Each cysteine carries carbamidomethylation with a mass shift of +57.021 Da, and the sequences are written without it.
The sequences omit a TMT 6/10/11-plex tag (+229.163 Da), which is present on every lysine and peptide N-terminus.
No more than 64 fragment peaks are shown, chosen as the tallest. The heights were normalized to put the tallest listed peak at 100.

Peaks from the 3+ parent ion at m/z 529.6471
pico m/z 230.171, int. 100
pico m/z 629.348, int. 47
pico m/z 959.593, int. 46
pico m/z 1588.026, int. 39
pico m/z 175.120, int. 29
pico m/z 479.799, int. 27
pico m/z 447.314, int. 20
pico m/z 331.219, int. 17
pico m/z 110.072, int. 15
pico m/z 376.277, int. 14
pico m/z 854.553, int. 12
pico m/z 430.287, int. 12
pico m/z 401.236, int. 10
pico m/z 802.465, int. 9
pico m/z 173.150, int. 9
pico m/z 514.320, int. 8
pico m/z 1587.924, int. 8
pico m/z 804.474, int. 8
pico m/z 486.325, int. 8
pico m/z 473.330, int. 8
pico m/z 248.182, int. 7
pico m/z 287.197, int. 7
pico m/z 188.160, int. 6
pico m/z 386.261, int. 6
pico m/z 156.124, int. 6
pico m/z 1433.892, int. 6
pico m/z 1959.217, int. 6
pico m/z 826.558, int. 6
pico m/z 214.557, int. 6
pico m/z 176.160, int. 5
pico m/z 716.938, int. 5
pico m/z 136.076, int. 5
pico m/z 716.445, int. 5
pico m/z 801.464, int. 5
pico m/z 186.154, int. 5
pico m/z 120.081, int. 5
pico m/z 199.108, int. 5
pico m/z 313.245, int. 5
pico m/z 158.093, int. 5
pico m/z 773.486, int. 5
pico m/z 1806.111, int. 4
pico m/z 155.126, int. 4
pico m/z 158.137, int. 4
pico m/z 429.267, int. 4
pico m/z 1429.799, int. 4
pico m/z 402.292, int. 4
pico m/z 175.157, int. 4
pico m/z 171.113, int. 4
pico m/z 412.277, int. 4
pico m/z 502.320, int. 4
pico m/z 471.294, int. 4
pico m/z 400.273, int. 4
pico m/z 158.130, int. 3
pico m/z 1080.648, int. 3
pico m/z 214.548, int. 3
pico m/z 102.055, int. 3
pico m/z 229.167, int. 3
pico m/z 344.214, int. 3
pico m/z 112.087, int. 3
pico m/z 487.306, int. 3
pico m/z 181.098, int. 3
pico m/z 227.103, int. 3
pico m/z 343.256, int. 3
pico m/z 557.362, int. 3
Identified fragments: immonium E 102.055; immonium R-NH3 112.087; y_1-NH3+ 158.093; y_1+ 175.120; whole tag 230.171; b_2+ 344.214; b_3+ 401.236; y_6++ 479.799; a_4+ 486.325; b_4+ 514.320; b_5+ 629.348
Rank 1: GGGIDPTVKER - 99%
Monoisotopic mass: 1585.9194 Da | Precursor error: +0.1 ppm | Explained intensity: 38% | Bond coverage: 5 of 10 | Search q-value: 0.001 | Measured neutral mass: 1585.919 Da

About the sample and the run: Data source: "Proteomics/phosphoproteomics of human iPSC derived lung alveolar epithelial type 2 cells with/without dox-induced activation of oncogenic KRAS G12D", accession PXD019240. The sample was sourced from Homo sapiens. The sample was digested using trypsin. Instrument: Q Exactive HF-X. Fragments with a clear isotope pattern were recalculated as singly charged ions.